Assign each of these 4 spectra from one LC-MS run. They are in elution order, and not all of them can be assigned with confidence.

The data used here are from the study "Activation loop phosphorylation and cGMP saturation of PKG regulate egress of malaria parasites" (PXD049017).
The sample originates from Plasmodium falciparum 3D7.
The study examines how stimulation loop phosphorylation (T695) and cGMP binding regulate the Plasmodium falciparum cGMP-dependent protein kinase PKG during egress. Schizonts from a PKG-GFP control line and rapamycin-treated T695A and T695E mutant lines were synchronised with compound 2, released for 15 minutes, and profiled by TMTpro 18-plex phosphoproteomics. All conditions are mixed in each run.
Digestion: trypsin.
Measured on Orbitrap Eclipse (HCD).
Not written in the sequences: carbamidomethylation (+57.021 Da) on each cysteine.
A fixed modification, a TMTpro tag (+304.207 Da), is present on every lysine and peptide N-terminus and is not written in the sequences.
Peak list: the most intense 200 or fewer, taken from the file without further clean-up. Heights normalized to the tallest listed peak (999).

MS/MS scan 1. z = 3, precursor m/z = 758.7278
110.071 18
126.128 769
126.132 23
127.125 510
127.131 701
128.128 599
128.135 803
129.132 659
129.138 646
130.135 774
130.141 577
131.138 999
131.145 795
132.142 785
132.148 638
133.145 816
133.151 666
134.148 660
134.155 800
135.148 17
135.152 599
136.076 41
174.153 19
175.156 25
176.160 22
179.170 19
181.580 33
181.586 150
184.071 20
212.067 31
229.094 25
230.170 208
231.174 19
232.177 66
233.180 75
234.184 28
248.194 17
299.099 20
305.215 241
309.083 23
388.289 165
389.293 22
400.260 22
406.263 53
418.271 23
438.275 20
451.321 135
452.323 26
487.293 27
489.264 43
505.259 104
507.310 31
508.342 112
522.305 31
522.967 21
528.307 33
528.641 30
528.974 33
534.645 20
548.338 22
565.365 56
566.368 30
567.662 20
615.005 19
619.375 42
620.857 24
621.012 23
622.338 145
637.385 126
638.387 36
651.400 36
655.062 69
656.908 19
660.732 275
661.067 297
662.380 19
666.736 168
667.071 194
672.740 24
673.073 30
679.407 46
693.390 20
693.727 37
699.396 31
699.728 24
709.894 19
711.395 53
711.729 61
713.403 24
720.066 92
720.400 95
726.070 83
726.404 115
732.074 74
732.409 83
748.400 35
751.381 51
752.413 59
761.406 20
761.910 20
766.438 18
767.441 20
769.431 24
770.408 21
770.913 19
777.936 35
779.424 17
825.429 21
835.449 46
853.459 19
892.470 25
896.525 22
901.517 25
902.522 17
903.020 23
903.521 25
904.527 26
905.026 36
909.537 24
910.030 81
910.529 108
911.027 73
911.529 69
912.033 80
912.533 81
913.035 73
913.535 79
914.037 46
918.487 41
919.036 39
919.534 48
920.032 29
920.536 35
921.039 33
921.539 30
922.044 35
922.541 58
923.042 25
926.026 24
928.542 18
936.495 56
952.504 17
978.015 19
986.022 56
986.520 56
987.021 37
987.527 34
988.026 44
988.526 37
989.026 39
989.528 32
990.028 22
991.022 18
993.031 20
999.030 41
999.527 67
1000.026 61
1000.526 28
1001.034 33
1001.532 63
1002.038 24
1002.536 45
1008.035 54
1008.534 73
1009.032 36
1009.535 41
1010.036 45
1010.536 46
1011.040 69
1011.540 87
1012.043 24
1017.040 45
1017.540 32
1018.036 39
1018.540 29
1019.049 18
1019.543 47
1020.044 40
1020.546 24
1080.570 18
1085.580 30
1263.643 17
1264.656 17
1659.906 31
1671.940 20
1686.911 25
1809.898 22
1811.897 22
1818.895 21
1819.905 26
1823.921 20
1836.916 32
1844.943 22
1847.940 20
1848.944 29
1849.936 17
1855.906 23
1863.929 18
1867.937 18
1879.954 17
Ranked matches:
* TTDEGKTT(ph)DEGK (confidence 80%)
* TTDEGKT(ph)TDEGK (confidence 15%)
The peaks do not settle the modification site.
Organism: Plasmodium falciparum
Annotation (top candidate):
* 126.128 = reporter ion
* 126.132 = reporter ion
* 127.125 = reporter ion
* 127.131 = reporter ion
* 128.128 = reporter ion
* 128.135 = reporter ion
* 129.132 = reporter ion
* 129.138 = reporter ion
* 130.135 = reporter ion
* 130.141 = reporter ion
* 131.138 = reporter ion
* 131.145 = reporter ion
* 132.142 = reporter ion
* 132.148 = reporter ion
* 133.145 = reporter ion
* 133.151 = reporter ion
* 134.148 = reporter ion
* 134.155 = reporter ion
* 135.148 = reporter ion
* 135.152 = reporter ion
* 305.215 = tag ion
* 406.263 = b1
* 451.321 = y1
* 452.323 = y1 iso1
* 507.310 = b2
* 508.342 = y2
* 619.375 = y3-H2O
* 620.857 = b6^2+
* 622.338 = b3
* 637.385 = y3
* 638.387 = y3 iso1
* 662.380 = b7-H2O^2+
* 726.070 = precursor-H3PO4^3+
* 726.404 = precursor-H3PO4^3+ iso1
* 751.381 = b4
* 752.413 = y4
* 770.408 = b9-H3PO4^2+
* 770.913 = b9-H3PO4^2+ iso1
* 777.936 = y9-H3PO4^2+
* 835.449 = y5-H3PO4
* 936.495 = y6-H3PO4

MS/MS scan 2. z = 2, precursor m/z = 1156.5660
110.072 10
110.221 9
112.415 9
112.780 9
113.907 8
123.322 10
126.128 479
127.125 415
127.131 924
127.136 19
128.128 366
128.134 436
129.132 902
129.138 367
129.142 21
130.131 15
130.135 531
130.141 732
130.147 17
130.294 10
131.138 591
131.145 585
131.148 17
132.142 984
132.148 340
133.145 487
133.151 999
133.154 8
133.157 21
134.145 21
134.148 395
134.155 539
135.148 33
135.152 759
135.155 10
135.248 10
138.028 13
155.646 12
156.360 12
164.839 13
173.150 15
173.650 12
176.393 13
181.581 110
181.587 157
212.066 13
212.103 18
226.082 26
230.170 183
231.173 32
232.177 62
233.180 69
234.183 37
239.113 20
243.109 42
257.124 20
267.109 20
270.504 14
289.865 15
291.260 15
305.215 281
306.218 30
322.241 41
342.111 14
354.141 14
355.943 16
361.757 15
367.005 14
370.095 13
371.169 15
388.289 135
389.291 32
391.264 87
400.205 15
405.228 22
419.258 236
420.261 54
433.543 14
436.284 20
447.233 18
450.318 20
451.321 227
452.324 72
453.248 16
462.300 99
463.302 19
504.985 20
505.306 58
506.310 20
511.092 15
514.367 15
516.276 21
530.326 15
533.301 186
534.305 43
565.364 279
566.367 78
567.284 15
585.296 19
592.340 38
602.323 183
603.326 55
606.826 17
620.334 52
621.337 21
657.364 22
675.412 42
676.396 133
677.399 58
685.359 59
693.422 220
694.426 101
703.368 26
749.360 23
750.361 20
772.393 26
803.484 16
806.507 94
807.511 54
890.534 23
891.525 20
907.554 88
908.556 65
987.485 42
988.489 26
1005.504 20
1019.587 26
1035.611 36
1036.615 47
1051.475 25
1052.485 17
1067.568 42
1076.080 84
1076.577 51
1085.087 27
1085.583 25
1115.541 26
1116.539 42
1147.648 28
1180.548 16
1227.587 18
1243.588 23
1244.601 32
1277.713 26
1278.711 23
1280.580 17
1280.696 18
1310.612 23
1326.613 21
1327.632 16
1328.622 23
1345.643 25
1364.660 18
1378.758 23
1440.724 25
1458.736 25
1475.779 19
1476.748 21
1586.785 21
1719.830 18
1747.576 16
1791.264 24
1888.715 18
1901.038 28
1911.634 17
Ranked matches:
* NNSM(ox)S(ph)TNQQTIQNK (confidence 90%)
* NNSM(ox)ST(ph)NQQTIQNK (confidence 5%)
The peaks do not settle the modification site.
Share of listed intensity explained: 84%
Bond coverage: 11 of 13
Organism: Plasmodium falciparum
Annotation (top candidate):
* 126.128 = reporter ion
* 127.125 = reporter ion
* 127.131 = reporter ion
* 127.136 = reporter ion
* 128.128 = reporter ion
* 128.134 = reporter ion
* 129.132 = reporter ion
* 129.138 = reporter ion
* 129.142 = reporter ion
* 130.131 = reporter ion
* 130.135 = reporter ion
* 130.141 = reporter ion
* 130.147 = reporter ion
* 131.138 = reporter ion
* 131.145 = reporter ion
* 131.148 = reporter ion
* 132.142 = reporter ion
* 132.148 = reporter ion
* 133.145 = reporter ion
* 133.151 = reporter ion
* 133.154 = reporter ion
* 133.157 = reporter ion
* 134.145 = reporter ion
* 134.148 = reporter ion
* 134.155 = reporter ion
* 135.148 = reporter ion
* 135.152 = reporter ion
* 135.155 = reporter ion
* 243.109 = int(NQ)
* 257.124 = int(QQ)
* 305.215 = tag ion
* 306.218 = tag ion iso1
* 371.169 = int(NQQ)
* 391.264 = a1
* 419.258 = b1
* 420.261 = b1 iso1
* 451.321 = y1
* 452.324 = y1 iso1
* 505.306 = a2
* 506.310 = a2 iso1
* 516.276 = b2-NH3
* 533.301 = b2
* 534.305 = b2 iso1
* 565.364 = y2
* 566.367 = y2 iso1
* 592.340 = a3
* 602.323 = b3-H2O
* 603.326 = b3-H2O iso1
* 620.334 = b3
* 621.337 = b3 iso1
* 675.412 = y3-H2O
* 676.396 = y3-NH3
* 677.399 = y3-NH3 iso1
* 693.422 = y3
* 694.426 = y3 iso1
* 703.368 = b4-CH4SO
* 749.360 = b4-H2O
* 750.361 = b4-H2O iso1
* 806.507 = y4
* 807.511 = y4 iso1
* 890.534 = y5-NH3
* 907.554 = y5
* 908.556 = y5 iso1
* 1035.611 = y6
* 1036.615 = y6 iso1
* 1051.475 = b7-H3PO4
* 1052.485 = b7-H3PO4 iso1
* 1277.713 = y8
* 1278.711 = y8 iso1
* 1378.758 = y9

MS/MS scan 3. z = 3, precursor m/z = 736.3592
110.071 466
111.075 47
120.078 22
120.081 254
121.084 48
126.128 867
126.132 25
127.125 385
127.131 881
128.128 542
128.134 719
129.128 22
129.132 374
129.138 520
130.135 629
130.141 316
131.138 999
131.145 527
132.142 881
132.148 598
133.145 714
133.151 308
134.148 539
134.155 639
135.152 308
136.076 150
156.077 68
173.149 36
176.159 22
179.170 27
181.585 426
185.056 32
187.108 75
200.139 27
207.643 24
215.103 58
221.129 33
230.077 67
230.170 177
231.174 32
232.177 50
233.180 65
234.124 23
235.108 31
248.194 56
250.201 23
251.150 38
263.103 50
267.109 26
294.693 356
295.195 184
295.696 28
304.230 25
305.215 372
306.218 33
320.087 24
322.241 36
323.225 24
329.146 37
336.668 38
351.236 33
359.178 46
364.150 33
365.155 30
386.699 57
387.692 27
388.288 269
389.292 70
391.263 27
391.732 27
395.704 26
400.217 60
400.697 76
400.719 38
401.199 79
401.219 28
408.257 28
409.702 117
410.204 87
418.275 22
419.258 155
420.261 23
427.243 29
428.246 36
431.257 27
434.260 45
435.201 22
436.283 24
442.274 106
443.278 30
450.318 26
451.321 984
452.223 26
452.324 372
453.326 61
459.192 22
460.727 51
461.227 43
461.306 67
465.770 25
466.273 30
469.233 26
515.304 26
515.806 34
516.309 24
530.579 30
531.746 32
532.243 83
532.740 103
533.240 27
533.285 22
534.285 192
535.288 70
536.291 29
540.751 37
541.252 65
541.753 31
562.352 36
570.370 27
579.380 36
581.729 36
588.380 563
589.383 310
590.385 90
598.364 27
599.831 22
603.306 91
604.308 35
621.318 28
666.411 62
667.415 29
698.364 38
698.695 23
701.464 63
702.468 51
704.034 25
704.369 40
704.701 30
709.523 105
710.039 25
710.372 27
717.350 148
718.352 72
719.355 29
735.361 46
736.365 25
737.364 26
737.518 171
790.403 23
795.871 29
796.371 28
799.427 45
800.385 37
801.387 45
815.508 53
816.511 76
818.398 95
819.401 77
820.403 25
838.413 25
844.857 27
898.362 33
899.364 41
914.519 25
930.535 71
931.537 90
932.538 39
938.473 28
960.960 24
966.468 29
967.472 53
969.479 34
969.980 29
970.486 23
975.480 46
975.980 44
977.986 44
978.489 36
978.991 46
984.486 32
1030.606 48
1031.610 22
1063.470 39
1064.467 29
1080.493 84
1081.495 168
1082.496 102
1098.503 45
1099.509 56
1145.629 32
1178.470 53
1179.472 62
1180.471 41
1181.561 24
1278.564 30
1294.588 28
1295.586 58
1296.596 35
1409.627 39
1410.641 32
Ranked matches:
* NDS(ph)NTFDVDNLHK (confidence 90%)
* NDSNT(ph)FDVDNLHK (confidence 10%)
The peaks do not settle the modification site.
Share of listed intensity explained: 73%
Bond coverage: 8 of 12
Organism: Plasmodium falciparum
Annotation (top candidate):
* 110.071 = imm. H
* 111.075 = imm. H iso1
* 120.081 = imm. F
* 121.084 = imm. F iso1
* 126.128 = reporter ion
* 126.132 = reporter ion
* 127.125 = reporter ion
* 127.131 = reporter ion
* 128.128 = reporter ion
* 128.134 = reporter ion
* 129.128 = reporter ion
* 129.132 = reporter ion
* 129.138 = reporter ion
* 130.135 = reporter ion
* 130.141 = reporter ion
* 131.138 = reporter ion
* 131.145 = reporter ion
* 132.142 = reporter ion
* 132.148 = reporter ion
* 133.145 = reporter ion
* 133.151 = reporter ion
* 134.148 = reporter ion
* 134.155 = reporter ion
* 135.152 = reporter ion
* 187.108 = int(DV-CO)
* 215.103 = int(DV)
* 230.077 = int(DN)
* 235.108 = int(FD-CO)
* 251.150 = int(LH)
* 263.103 = int(FD)
* 294.693 = y2^2+
* 295.195 = y2^2+ iso1
* 295.696 = y2^2+ iso2
* 305.215 = tag ion
* 306.218 = tag ion iso1
* 329.146 = int(VDN)
* 351.236 = y3^2+
* 364.150 = int(TFD)
* 391.263 = a1
* 408.257 = y4^2+
* 419.258 = b1
* 420.261 = b1 iso1
* 451.321 = y1
* 452.324 = y1 iso1
* 453.326 = y1 iso2
* 465.770 = y5^2+
* 515.304 = y6^2+
* 534.285 = b2
* 535.288 = b2 iso1
* 536.291 = b2 iso2
* 570.370 = y2-H2O
* 588.380 = y2
* 589.383 = y2 iso1
* 590.385 = y2 iso2
* 603.306 = b3-H3PO4
* 604.308 = b3-H3PO4 iso1
* 701.464 = y3
* 702.468 = y3 iso1
* 717.350 = b4-H3PO4
* 718.352 = b4-H3PO4 iso1
* 719.355 = b4-H3PO4 iso2
* 736.365 = precursor^3+
* 815.508 = y4
* 818.398 = b5-H3PO4
* 819.401 = b5-H3PO4 iso1
* 820.403 = b5-H3PO4 iso2
* 898.362 = b5-H2O
* 930.535 = y5
* 1080.493 = b7-H3PO4
* 1178.470 = b7
* 1179.472 = b7 iso1
* 1180.471 = b7 iso2
* 1294.588 = b9-H3PO4

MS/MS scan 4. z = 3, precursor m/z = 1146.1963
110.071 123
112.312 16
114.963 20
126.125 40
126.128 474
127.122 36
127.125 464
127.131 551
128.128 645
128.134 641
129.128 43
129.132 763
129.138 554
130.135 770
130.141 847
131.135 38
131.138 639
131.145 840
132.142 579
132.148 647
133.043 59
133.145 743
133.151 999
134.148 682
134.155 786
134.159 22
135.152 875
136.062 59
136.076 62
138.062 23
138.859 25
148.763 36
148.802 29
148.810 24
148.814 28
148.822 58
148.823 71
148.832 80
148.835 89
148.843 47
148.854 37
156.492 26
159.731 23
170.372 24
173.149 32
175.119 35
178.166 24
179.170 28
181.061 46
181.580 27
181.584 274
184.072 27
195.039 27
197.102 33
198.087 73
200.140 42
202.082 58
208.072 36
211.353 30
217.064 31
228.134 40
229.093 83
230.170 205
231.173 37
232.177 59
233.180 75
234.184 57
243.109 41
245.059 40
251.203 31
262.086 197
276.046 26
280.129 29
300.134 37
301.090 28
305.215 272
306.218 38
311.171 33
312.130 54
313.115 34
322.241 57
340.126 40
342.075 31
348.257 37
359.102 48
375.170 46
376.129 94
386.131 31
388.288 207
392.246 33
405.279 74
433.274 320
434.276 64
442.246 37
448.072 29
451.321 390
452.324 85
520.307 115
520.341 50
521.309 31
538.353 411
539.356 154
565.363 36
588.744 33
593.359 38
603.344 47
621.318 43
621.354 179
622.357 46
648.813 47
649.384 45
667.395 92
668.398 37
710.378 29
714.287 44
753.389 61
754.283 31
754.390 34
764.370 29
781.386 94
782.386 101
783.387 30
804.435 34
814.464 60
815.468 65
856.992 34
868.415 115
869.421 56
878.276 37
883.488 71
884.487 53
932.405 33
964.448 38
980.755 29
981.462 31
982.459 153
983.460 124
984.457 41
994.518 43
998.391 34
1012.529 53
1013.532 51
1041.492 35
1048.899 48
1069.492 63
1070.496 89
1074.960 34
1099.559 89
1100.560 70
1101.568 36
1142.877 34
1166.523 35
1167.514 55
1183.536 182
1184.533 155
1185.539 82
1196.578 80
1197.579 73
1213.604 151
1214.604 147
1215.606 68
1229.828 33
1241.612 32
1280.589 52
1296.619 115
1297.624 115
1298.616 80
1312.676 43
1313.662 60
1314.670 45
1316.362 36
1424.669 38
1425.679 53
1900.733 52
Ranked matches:
* QSTCSNSNLQNNM(ox)NLVNSES(ph)FESK (confidence 99%)
Share of listed intensity explained: 81%
Bond coverage: 15 of 23
Organism: Plasmodium falciparum
Annotation:
* 126.125 = reporter ion
* 126.128 = reporter ion
* 127.122 = reporter ion
* 127.125 = reporter ion
* 127.131 = reporter ion
* 128.128 = reporter ion
* 128.134 = reporter ion
* 129.128 = reporter ion
* 129.132 = reporter ion
* 129.138 = reporter ion
* 130.135 = reporter ion
* 130.141 = reporter ion
* 131.135 = reporter ion
* 131.138 = reporter ion
* 131.145 = reporter ion
* 132.142 = reporter ion
* 132.148 = reporter ion
* 133.043 = imm. C(cam)
* 133.145 = reporter ion
* 133.151 = reporter ion
* 134.148 = reporter ion
* 134.155 = reporter ion
* 134.159 = reporter ion
* 135.152 = reporter ion
* 184.072 = int(SN-H2O)
* 200.140 = int(NL-CO)
* 202.082 = int(SN)
* 228.134 = int(NL)
* 229.093 = int(NN)
* 243.109 = int(QN)
* 262.086 = int(TC)
* 305.215 = tag ion
* 306.218 = tag ion iso1
* 375.170 = int(M(ox)NL)
* 376.129 = int(NNM(ox))
* 405.279 = a1
* 433.274 = b1
* 434.276 = b1 iso1
* 442.246 = y5-H3PO4^2+
* 451.321 = y1
* 452.324 = y1 iso1
* 520.307 = b2
* 520.341 = y2-H2O
* 521.309 = b2 iso1
* 538.353 = y2
* 539.356 = y2 iso1
* 593.359 = a3
* 603.344 = b3-H2O
* 621.354 = b3
* 622.357 = b3 iso1
* 649.384 = y3-H2O
* 667.395 = y3
* 668.398 = y3 iso1
* 753.389 = a4
* 754.390 = a4 iso1
* 781.386 = b4
* 814.464 = y4
* 868.415 = b5
* 869.421 = b5 iso1
* 883.488 = y5-H3PO4
* 884.487 = y5-H3PO4 iso1
* 964.448 = b6-H2O
* 981.462 = y5
* 982.459 = b6
* 983.460 = b6 iso1
* 984.457 = b6 iso2
* 1012.529 = y6-H3PO4
* 1013.532 = y6-H3PO4 iso1
* 1041.492 = a7
* 1069.492 = b7
* 1099.559 = y7-H3PO4
* 1100.560 = y7-H3PO4 iso1
* 1101.568 = y7-H3PO4 iso2
* 1183.536 = b8
* 1184.533 = b8 iso1
* 1185.539 = b8 iso2
* 1213.604 = y8-H3PO4
* 1214.604 = y8-H3PO4 iso1
* 1215.606 = y8-H3PO4 iso2
* 1296.619 = b9
* 1297.624 = b9 iso1
* 1298.616 = b9 iso2
* 1312.676 = y9-H3PO4
* 1424.669 = b10
* 1425.679 = b10 iso1